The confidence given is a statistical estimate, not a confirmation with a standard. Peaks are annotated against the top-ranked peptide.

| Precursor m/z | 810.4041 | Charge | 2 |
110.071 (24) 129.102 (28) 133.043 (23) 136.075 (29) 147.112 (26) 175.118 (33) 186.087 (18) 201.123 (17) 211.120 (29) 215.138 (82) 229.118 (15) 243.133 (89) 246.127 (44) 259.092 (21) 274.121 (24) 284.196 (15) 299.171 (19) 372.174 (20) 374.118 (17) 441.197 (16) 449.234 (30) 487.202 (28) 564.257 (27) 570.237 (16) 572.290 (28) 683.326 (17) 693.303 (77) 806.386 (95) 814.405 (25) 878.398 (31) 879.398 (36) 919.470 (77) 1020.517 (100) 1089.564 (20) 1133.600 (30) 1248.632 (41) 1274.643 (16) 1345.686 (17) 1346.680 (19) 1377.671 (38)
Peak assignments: 129.102 y1-H2O; 147.112 y1; 201.123 DL-CO internal; 215.138 a2; 229.118 DL internal; 243.133 b2; 259.092 EE internal; 372.174 b3; 374.118 EED internal; 449.234 y4; 487.202 b4; 564.257 y5; 683.326 b6-H2O; 693.303 y6; 806.386 y7; 919.470 y8; 1020.517 y9; 1133.600 y10; 1248.632 y11; 1377.671 y12
Candidate: LEEDLTLIEDTNSK, probability 99%
Chemical formula: C68H114N16O29
Monoisotopic mass: 1618.7938 Da
Precursor mass error: -0.1 ppm
Cleavages seen: 10 of 13
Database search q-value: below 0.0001
Measured neutral mass: 1618.794 Da
Residues whose order the peaks leave open: L1-E2, T11-S13

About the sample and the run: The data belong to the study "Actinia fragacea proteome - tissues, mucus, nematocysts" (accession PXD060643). Material from Actinia fragacea was analysed. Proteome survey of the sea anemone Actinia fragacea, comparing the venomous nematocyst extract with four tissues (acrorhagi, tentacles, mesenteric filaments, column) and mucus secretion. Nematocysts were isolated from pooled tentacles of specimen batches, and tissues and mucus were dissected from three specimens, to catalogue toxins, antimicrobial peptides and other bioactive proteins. Conditions of this sample: material: nematocysts; extract: SDT buffer protein extract, trypsin digest. Digested with trypsin. MS instrument: Q Exactive HF.